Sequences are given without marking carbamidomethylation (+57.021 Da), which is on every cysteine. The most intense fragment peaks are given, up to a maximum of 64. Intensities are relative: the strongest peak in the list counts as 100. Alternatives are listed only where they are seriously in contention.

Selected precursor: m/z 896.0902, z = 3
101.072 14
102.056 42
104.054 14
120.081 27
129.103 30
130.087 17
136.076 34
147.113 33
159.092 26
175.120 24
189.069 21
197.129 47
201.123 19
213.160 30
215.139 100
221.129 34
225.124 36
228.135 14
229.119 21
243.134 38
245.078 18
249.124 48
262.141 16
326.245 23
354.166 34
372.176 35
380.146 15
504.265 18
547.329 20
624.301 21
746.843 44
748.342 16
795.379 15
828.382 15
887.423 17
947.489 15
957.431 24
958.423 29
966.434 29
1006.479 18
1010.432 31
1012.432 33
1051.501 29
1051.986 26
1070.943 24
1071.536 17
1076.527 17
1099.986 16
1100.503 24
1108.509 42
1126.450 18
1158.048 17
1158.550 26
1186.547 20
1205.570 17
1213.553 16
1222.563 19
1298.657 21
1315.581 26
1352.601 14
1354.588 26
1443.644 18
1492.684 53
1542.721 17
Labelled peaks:
- y1, 147.11
- y2, 262.14
- y4, 504.27
- y6, 748.34
- y8, 1010.43
- y12, 1492.68
- y12++, 746.84
- y13++, 828.38
- y15++, 966.43
- y17++, 1051.50
- y18++, 1108.51
- y19++, 1158.05
- y20++, 1222.56
- b2, 243.13
- b3, 372.18
- y1-H2O, 129.10
- y1-NH3, 130.09
- y15-H2O++, 957.43
- y18-NH3++, 1099.99
- y20-H2O++, 1213.55
- b2-H2O, 225.12
- b3-H2O, 354.17
- b6-H2O, 624.30
- a1, 102.06
- a2, 215.14
- internal EV-CO, 201.12
- internal EV, 229.12
- internal DE, 245.08
- Q immonium, 101.07
- F immonium, 120.08
- Y immonium, 136.08
- y19++ isotope, 1158.55
ID: ELEVNGIEFYPQKEFDEDLEDK
Confidence: 99%
Modifications: none
Share of listed intensity explained: 56%
Measured neutral mass: 2685.249 Da

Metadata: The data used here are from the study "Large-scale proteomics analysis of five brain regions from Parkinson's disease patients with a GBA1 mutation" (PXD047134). Species: Homo sapiens. Sample details: material: brain tissue; clinical group: idiopathic Parkinson's disease. Enzyme used for proteolysis: trypsin. Note that the data were acquired on Q Exactive HF with HCD fragmentation.